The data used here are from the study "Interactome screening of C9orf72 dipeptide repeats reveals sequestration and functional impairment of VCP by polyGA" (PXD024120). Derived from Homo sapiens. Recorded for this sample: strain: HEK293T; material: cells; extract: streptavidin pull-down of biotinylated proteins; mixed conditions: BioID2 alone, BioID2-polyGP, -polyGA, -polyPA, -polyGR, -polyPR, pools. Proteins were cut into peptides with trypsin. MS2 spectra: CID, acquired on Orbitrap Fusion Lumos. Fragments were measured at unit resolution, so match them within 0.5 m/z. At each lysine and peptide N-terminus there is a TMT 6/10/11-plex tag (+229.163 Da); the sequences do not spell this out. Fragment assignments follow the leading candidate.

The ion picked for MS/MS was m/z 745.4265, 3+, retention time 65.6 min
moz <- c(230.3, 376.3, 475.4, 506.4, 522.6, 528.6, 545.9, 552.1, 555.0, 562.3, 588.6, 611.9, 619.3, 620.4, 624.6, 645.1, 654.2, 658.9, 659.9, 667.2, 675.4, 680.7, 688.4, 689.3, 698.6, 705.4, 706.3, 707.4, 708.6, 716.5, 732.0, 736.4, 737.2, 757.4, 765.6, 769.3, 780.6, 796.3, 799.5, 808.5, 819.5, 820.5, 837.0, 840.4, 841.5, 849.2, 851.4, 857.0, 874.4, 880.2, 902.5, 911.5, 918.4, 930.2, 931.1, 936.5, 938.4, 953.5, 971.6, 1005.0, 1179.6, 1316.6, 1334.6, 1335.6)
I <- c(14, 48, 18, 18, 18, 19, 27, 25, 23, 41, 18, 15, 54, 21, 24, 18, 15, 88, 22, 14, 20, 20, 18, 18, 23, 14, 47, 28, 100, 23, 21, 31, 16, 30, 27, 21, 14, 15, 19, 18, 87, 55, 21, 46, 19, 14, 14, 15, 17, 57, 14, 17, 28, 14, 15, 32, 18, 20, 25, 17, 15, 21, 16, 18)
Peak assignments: [(376.3, "y1 +K"), (562.3, "y2 +W"), (619.3, "y3 +G"), (706.3, "y4 +S"), (819.5, "y5 +L"), (918.4, "y6 +V"), (874.4, "y14(2+)"), (938.4, "y15(2+) +E"), (769.3, "b5"), (840.4, "b6 +A"), (1179.6, "b9 +PIE"), (1316.6, "b10 +H"), (658.9, "b10(2+)"), (708.6, "b11(2+) +V"), (808.5, "b13(2+) +LS"), (837.0, "b14(2+) +G"), (799.5, "b13-H2O(2+)"), (930.2, "b15(2+) or y15-NH3(2+)"), (620.4, "y3 13C"), (707.4, "y4 13C"), (820.5, "y5 13C"), (841.5, "b6 13C")]
ID: EEPAIAPIEHVLSGWK
Match confidence: 99%
Runners-up: none close
PTMs: only the fixed ones; Elemental formula: C98[13C]8H166N22[15N]2O28; Source protein: U3 small nucleolar RNA-associated protein 14 homolog A (UTP14A, Q9BVJ6); Location: 164-179; Organism: Homo sapiens; Stretches of unproven order: P3-I5, P7-E9